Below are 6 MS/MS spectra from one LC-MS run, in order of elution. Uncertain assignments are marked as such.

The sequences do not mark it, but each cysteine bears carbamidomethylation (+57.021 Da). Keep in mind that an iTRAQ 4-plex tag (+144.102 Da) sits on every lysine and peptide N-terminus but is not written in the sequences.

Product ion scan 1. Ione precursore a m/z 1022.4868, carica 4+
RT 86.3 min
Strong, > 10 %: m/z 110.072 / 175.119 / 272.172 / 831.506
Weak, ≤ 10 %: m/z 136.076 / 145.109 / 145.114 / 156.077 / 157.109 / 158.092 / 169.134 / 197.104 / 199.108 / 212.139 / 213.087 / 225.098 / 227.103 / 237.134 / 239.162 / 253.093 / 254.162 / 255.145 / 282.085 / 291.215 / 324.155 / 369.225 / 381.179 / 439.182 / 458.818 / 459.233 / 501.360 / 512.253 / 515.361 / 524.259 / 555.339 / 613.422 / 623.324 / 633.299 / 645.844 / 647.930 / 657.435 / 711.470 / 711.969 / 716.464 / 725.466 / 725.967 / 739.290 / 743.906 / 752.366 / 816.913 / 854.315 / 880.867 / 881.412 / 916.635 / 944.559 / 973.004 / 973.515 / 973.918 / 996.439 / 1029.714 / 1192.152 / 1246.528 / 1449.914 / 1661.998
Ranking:
* KKVQIPVSHPDPEPVS(ph)DNEDDSYDEEVHDPR as its M+2 isotope 55%
* KKVQIPVSHPDPEPVS(ph)DN(deam)EDDSYDEEVHDPR as its M+1 isotope 30%
The 1 Da shift has two readings: isotope or deamidation.
Neutral mass: 4085.918 Da (M+2 peak)
Peak annotations under the best match: imm H = 110.072, imm Y = 136.076, tag ion = 145.109, y(1)-18 = 157.109, y(1)-17 = 158.092, y(1) = 175.119, SH-28 internal = 197.104, PE-28 internal = 199.108, PD internal = 213.087, SH internal = 225.098, PE internal = 227.103, VH internal = 237.134, HD internal = 253.093, y(2)-18 = 254.162, y(2)-17 = 255.145, y(2) = 272.172, PEP internal = 324.155, PDPE internal = 439.182, b(4)(2+) = 458.818, b(5)(2+) = 515.361, y(4) = 524.259, b(7)(2+) = 613.422, y(5) = 623.324, PVSHPD internal = 633.299, b(8)-18(2+) = 647.930, b(9)-18(2+) = 716.464, b(9)(2+) = 725.466, b(9)(2+) 13C = 725.967, y(6) = 752.366, b(11)(2+) = 831.506, y(7) = 881.412, b(4) = 916.635, b(13)(2+) = 944.559, y(8) = 996.439, b(5) = 1029.714, y(10) = 1246.528, b(9) = 1449.914, b(11) = 1661.998

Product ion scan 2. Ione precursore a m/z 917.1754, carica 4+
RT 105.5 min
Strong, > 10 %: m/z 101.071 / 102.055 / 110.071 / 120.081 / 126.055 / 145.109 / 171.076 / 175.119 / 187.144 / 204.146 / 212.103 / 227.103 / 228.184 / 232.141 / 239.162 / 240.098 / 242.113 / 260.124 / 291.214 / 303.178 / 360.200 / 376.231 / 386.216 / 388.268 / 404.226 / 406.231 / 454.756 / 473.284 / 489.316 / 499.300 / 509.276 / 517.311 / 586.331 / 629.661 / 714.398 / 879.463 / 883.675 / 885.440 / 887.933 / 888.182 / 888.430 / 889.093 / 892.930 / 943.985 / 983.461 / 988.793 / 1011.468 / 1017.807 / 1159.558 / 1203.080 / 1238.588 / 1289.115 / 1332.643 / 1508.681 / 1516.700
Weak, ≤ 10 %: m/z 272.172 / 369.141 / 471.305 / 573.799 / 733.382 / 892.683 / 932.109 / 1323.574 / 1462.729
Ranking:
* SATLS(ph)STESTASGMQDEVRAVGEEQRSEEPK as its M+1 isotope 55%
* SAT(ph)LSSTESTASGMQDEVRAVGEEQRSEEPK as its M+1 isotope 15%
* SATLSS(ph)TESTASGMQDEVRAVGEEQRSEEPK as its M+1 isotope 15%
* SATLSST(ph)ESTASGMQDEVRAVGEEQRSEEPK as its M+1 isotope 5%
The fragments leave the site open.
Neutral mass: 3664.672 Da (M+1 peak)
Peak annotations under the best match: imm Q = 101.071, imm E = 102.055, tag ion = 145.109, a(1) = 204.146, EP internal = 227.103, b(1) = 232.141, STA-18 internal = 242.113, STA internal = 260.124, y(1) = 291.214, b(2) = 303.178, a(3) = 376.231, b(3)-18 = 386.216, y(2) = 388.268, b(3) = 404.226, a(4) = 489.316, b(4)-18 = 499.300, y(7)(2+) = 509.276, b(4) = 517.311, y(8)(2+) = 573.799, b(5)-98 = 586.331, y(15)(3+) = 629.661, y(5) = 733.382, y(14)(2+) = 879.463, y(15)(2+) = 943.985, y(19)(2+) = 1159.558, y(20)(2+) = 1203.080, y(21)(2+) = 1238.588, y(22)(2+) = 1289.115, y(10) = 1332.643

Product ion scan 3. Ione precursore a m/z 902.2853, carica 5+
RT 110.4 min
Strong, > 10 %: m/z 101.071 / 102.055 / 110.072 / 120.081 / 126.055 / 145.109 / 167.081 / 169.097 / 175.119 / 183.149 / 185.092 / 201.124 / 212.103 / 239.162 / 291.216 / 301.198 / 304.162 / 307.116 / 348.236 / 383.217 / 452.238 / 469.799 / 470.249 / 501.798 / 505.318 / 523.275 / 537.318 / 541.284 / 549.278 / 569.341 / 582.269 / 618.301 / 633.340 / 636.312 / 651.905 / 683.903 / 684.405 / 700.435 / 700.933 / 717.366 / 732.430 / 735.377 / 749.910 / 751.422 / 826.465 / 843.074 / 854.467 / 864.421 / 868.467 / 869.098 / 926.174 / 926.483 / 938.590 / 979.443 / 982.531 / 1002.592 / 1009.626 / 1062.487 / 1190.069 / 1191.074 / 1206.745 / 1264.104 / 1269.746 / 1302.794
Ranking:
* THSAPLPNISKADDDIIQKPAETS(ph)PPPVAPKPM(ox)TLR as its M+2 isotope 70%
* THSAPLPNISKADDDIIQKPAET(ph)SPPPVAPKPM(ox)TLR as its M+2 isotope 10%
The fragments leave the site open.
Neutral mass: 4506.390 Da (M+2 peak)
Peak annotations under the best match: imm Q = 101.071, imm E = 102.055, imm H = 110.072, tag ion = 145.109, y(1) = 175.119, b(2) = 383.217, b(3)-18 = 452.238, y(7)-64(2+) = 469.799, b(3) = 470.249, y(7)(2+) = 501.798, y(8)-64(2+) = 505.318, b(4)-18 = 523.275, y(8)(2+) = 537.318, b(4) = 541.284, y(5)-64 = 569.341, y(5) = 633.340, y(11)-64(2+) = 651.905, y(11)(2+) = 683.903, y(11)(2+) 13C = 684.405, y(12)-64(2+) = 700.435, y(12)-64(2+) 13C = 700.933, y(12)(2+) = 732.430, b(6) = 751.422, b(19)(3+) = 826.465, b(14)(2+) = 868.467, y(7)-64 = 938.590, b(16)(2+) = 982.531, y(7) = 1002.592, y(8)-64 = 1009.626, y(10) = 1269.746

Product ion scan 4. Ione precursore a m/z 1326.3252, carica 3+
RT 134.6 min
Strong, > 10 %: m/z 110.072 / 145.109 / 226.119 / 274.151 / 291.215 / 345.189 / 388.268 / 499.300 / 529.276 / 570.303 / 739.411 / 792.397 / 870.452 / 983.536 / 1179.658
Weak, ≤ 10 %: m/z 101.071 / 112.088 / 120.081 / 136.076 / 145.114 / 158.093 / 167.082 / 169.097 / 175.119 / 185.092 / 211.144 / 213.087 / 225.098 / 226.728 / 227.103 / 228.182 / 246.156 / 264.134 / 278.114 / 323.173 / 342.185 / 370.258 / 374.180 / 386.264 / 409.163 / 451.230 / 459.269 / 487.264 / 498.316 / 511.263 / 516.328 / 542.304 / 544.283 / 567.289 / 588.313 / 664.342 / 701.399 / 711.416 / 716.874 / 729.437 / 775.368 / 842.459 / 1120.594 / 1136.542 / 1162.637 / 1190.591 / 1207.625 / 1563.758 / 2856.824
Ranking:
* EAPSPLMIHSPQMPQFQSLTHQS(ph)PPQQNVQPK as its M+1 isotope 70%
* EAPSPLMIHSPQMPQFQS(ph)LTHQSPPQQNVQPK as its M+1 isotope 10%
* EAPSPLMIHSPQMPQFQSLT(ph)HQSPPQQNVQPK as its M+1 isotope 5%
The fragments leave the site open.
Neutral mass: 3975.954 Da (M+1 peak)
Peak annotations under the best match: imm Q = 101.071, imm H = 110.072, imm F = 120.081, tag ion = 145.109, PS-18 internal = 167.082, AP internal = 169.097, PS internal = 185.092, PL internal = 211.144, HS internal = 225.098, PQ internal = 226.119, a(1) = 246.156, b(1) = 274.151, y(1) = 291.215, PPQ internal = 323.173, PLM internal = 342.185, b(2) = 345.189, y(2)-18 = 370.258, y(2) = 388.268, PPQQ internal = 451.230, y(3)-18 = 498.316, y(3)-17 = 499.300, b(4)-18 = 511.263, y(3) = 516.328, b(4) = 529.276, PQQNV internal = 567.289, PPQQNV internal = 664.342, a(6) = 711.416, b(12)(2+) = 716.874, y(5) = 729.437, b(6) = 739.411, a(7) = 842.459, b(7) = 870.452, b(8) = 983.536, b(9) = 1120.594, y(9)-17 = 1162.637, y(9) = 1179.658, b(10) = 1207.625

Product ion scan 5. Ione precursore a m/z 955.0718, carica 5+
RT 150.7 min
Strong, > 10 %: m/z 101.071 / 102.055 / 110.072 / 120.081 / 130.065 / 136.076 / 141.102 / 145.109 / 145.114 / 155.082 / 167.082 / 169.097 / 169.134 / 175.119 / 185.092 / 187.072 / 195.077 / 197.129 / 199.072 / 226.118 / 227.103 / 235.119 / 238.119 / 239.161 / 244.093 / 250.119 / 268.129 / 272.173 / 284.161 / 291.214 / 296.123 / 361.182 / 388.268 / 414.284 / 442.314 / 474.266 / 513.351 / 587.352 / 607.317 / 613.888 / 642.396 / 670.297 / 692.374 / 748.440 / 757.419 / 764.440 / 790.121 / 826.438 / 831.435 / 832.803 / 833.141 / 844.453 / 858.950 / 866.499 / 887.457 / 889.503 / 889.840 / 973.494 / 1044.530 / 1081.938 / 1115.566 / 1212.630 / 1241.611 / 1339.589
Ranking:
* IALALNKVDGPDVALKDSDQVAQS(ph)DGEES(ph)PAAEEQLLGER as its M+1 isotope 40%
* IALALNKVDGPDVALKDS(ph)DQVAQSDGEES(ph)PAAEEQLLGER as its M+1 isotope 40%
* IALALNKVDGPDVALKDS(ph)DQVAQS(ph)DGEESPAAEEQLLGER as its M+1 isotope 5%
The fragments leave the site open.
Neutral mass: 4770.323 Da (M+1 peak)
Peak annotations under the best match: imm Q = 101.071, imm E = 102.055, tag ion = 145.109, y(1) = 175.119, y(3) = 361.182, b(3) = 442.314, y(4) = 474.266, b(4) = 513.351, y(5) = 587.352, b(9)(2+) = 613.888, b(10)(2+) = 642.396, b(12)(2+) = 748.440, b(19)(3+) = 790.121, y(7)-18 = 826.438, b(20)(3+) = 832.803, b(20)(3+) 13C = 833.141, y(7) = 844.453, b(22)(3+) = 889.503, b(22)(3+) 13C = 889.840, y(8) = 973.494, y(9) = 1044.530, y(10) = 1115.566, y(11) = 1212.630

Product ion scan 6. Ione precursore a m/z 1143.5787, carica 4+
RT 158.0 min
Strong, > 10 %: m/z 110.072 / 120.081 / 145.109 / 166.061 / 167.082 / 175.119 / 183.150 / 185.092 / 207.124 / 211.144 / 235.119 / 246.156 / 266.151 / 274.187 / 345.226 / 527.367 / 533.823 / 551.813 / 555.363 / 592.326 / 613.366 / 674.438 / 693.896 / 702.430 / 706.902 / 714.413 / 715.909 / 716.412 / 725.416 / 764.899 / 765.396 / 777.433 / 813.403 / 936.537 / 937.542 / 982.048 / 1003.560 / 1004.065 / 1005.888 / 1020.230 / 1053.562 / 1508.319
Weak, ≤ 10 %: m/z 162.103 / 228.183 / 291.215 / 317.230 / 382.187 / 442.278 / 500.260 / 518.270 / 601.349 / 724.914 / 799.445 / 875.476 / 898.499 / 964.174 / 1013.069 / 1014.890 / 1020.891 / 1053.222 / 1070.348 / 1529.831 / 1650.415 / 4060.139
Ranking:
* TVPLFPHPS(ph)VPSLSPTESKPALQPS(ph)PPTS(ph)PVRTPLEVR 50%
* TVPLFPHPS(ph)VPSLS(ph)PTESKPALQPSPPTS(ph)PVRTPLEVR 15%
The fragments leave the site open.
Neutral mass: 4570.286 Da
Peak annotations under the best match: imm H = 110.072, imm F = 120.081, tag ion = 145.109, PS-18 internal = 167.082, y(1) = 175.119, PL-28 internal = 183.150, PS internal = 185.092, PH-28 internal = 207.124, PL internal = 211.144, PH internal = 235.119, b(1) = 246.156, y(2) = 274.187, a(2) = 317.230, b(2) = 345.226, FPH internal = 382.187, b(3) = 442.278, a(4) = 527.367, y(9)(2+) = 533.823, b(9)-98(2+) = 551.813, b(4) = 555.363, PLFPH internal = 592.326, b(10)-98(2+) = 601.349, y(5) = 613.366, a(5) = 674.438, b(5) = 702.430, y(6) = 714.413, y(13)-98(2+) = 715.909, y(13)-98(2+) 13C = 716.412, y(13)(2+) = 764.899, y(13)(2+) 13C = 765.396, b(7) = 936.537

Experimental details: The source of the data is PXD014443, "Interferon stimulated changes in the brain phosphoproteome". Species sampled: Mus musculus. Recorded for this sample: material: primary astrocytes; extract: singly phosphorylated peptides; fraction: 2. Digested with trypsin. The instrument was Q Exactive.